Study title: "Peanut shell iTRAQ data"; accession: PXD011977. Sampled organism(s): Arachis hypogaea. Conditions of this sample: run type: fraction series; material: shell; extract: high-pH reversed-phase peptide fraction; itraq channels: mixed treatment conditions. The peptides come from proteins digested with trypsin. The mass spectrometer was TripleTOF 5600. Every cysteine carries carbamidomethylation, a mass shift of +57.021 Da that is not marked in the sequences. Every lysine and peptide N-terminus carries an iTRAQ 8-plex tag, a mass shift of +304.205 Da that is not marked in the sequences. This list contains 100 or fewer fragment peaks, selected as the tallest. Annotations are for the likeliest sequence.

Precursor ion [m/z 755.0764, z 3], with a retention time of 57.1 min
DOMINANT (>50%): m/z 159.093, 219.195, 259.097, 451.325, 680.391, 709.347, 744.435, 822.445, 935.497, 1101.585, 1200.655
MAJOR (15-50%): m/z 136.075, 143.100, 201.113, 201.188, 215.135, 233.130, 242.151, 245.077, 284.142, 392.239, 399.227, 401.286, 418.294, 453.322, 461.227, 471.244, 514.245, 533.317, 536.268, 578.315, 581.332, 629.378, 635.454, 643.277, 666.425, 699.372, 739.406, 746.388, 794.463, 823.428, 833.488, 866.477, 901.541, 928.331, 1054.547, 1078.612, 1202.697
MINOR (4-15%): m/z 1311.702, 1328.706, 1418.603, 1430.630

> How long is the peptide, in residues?
The peptide is 17 residues long.

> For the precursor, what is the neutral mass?
Applying (m/z − 1.00728) × 3 yields 2262.207 Da.

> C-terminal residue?
Arginine (R)

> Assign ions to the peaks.
392.239 [b1]; 401.286 [y3]; 471.244 [int(ELDL)]; 578.315 [b3]; 709.347 [b4]; 744.435 [y6]; 822.445 [b5]; 1101.585 [y9]; 1200.655 [y10]; 1311.702 [y11-NH3]; 1328.706 [y11]

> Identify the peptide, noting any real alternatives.
SADMLLQVDELDLDLIR
Conf.: secure
Other possibilities: none close

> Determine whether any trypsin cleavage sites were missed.
There are none.

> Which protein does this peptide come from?
fructokinase (Ahy_A07g032155, A0A445C634), residues 176 to 192 (shared; other genes: 1).

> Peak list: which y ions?
y3, y6, y9, y10 and y11.